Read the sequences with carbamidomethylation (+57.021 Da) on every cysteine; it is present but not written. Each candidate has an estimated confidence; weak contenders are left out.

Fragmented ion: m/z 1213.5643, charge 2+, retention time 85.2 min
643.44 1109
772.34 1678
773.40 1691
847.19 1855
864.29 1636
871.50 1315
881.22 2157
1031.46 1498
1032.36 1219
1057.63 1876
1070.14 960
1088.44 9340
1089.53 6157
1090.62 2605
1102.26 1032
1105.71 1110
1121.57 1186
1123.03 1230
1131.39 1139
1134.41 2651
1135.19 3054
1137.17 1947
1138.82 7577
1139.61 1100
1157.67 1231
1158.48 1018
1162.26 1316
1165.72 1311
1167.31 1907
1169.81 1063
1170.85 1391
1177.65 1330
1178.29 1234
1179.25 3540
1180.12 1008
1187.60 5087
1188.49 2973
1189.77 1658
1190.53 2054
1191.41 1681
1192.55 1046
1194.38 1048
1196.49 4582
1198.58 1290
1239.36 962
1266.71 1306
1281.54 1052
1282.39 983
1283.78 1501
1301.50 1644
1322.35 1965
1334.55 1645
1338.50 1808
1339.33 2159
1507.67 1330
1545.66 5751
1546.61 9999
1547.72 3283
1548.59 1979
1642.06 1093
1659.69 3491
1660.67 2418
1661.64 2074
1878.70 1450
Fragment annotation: {"772.34": "y7", "871.50": "y8 +V", "1031.46": "y9 +C", "1088.44": "y10 +G", "1187.60": "y11 +V", "1334.55": "y12 +F", "1545.66": "y14 +PN", "773.40": "y14++", "1659.69": "y15 +N", "881.22": "b8", "1239.36": "b11 +PNF", "1338.50": "b12 +V", "864.29": "b8-NH3", "1032.36": "y9 M+1", "1089.53": "y10 M+1", "1188.49": "y11 M+1", "1660.67": "y15 M+1"}
First choice: ANEYASMNPNFVGCVENALGIR - good
Modifications: only the fixed ones; Theoretical neutral mass: 2425.1155 Da; Explained intensity: 36%; Bonds covered: 8 of 21; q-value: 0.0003; Measured neutral mass: 2425.114 Da; Order not fixed by the main ion series: A1-M7, P9-N10, E16-R22

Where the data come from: Proteolytic enzyme: trypsin. Method used for fragmentation: CID. Fragment masses are of low resolution, good to about 0.5 m/z.